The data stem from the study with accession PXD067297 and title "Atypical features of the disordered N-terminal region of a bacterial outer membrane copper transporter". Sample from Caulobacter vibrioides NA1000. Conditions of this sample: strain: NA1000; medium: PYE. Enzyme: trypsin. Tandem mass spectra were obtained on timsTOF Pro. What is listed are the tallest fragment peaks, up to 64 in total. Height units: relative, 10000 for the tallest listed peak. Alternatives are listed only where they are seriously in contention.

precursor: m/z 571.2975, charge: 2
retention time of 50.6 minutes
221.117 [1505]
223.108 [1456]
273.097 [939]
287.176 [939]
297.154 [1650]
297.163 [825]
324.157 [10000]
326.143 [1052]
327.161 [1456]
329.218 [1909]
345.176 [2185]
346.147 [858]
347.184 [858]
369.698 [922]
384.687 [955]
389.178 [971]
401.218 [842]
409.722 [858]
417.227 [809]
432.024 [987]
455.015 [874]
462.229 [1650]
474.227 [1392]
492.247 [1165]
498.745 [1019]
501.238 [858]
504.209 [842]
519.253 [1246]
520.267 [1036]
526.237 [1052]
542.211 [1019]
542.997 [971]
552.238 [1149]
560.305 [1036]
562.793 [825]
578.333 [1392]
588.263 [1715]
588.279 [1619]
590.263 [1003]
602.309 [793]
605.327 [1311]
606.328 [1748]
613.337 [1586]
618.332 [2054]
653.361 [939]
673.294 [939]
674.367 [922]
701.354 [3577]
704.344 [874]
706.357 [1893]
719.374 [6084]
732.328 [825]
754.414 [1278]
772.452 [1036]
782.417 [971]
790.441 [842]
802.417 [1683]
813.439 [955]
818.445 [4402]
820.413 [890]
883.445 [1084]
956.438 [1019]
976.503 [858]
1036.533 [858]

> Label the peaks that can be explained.
y2 223.108, y3 324.157, b6 605.327, b7 719.374, b8 818.445, y5-H2O 519.253, int SGVT 345.176

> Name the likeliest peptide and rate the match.
ISGVTFNVTGF (0.99)

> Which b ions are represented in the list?
b6, b7 and b8.